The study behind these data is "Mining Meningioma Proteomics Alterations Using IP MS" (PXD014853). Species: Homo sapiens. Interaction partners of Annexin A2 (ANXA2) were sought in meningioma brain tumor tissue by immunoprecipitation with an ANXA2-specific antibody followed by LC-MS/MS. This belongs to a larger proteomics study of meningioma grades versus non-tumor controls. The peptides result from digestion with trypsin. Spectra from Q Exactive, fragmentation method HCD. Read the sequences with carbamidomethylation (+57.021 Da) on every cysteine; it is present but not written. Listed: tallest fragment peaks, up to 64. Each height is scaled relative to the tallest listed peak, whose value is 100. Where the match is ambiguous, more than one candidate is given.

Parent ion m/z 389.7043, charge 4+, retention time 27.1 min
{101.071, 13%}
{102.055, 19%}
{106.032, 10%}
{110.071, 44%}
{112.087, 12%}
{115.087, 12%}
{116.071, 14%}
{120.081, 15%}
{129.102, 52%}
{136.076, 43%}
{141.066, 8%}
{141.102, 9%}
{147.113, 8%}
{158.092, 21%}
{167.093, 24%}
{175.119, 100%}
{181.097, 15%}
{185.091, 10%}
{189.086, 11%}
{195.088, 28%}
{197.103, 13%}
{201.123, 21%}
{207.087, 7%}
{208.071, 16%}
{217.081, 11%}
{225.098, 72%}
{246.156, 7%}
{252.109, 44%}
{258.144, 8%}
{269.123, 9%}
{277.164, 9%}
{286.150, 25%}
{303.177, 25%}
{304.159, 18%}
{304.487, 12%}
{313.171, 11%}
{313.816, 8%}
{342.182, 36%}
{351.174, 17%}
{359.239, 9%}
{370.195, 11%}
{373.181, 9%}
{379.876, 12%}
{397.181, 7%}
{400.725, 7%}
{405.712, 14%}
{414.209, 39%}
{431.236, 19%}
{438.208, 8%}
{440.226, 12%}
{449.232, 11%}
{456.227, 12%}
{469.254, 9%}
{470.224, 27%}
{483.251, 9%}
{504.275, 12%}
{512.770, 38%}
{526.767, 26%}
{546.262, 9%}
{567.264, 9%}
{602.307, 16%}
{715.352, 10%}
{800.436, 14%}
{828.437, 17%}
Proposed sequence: SHKWDRELISER, very high
Mods: none
Error: -1.4 ppm
Share of listed intensity explained: 36%
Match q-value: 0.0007
From protein: Hemopexin (HPX, P02790)
Protein's organism: Homo sapiens
Residues the ladder does not order: S1-H2, W4-E7, I9-S10
Interpreted peaks: 175.12 [y1] | 304.16 [y2] | 504.28 [y4] | 602.31 [y9^2] | 225.10 [b2] | 470.22 [b7^2] | 313.82 [b7^3] | 526.77 [b8^2] | 158.09 [y1-NH3] | 286.15 [y2-H2O] | 373.18 [y3-H2O] | 207.09 [b2-H2O] | 197.10 [a2] | 567.26 [internal-HKWD] | 102.06 [immonium E] | 110.07 [immonium H] | 112.09 [immonium R-NH3]